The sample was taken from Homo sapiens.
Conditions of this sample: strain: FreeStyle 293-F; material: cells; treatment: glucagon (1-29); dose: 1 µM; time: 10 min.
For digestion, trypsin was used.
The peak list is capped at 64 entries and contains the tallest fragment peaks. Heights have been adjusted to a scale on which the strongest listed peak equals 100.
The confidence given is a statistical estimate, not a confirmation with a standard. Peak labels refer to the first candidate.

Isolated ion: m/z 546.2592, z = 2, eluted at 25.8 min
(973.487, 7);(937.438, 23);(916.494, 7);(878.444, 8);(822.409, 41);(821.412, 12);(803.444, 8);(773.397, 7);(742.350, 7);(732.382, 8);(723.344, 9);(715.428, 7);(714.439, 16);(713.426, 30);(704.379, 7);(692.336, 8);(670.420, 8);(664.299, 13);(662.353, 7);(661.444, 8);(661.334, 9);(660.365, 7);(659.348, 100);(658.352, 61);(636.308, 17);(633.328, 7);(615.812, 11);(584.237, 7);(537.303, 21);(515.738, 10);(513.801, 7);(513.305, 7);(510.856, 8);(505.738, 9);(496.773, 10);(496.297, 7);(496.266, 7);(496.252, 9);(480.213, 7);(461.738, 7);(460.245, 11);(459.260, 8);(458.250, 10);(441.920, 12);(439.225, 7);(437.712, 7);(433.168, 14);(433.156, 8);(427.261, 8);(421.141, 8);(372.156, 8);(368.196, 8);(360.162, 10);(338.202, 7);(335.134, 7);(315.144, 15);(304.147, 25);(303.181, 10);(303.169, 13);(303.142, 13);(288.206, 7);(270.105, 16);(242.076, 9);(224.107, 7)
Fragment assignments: {"270.105": "b2", "303.181": "y2", "433.168": "b3", "659.348": "y6", "822.409": "y7", "937.438": "y8"}
Ranked matches:
1. (cam)-PDYLGADQR | very likely
Elemental formula: C46H70N14O17
Calculated monoisotopic mass: 1090.5043 Da
Precursor error: -0.4 ppm
Intensity explained: 25%
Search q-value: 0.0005
Protein match: 26S proteasome regulatory subunit 7 (PSMC2, P35998)
Protein positions: 2-10
Neutral mass: 1090.504 Da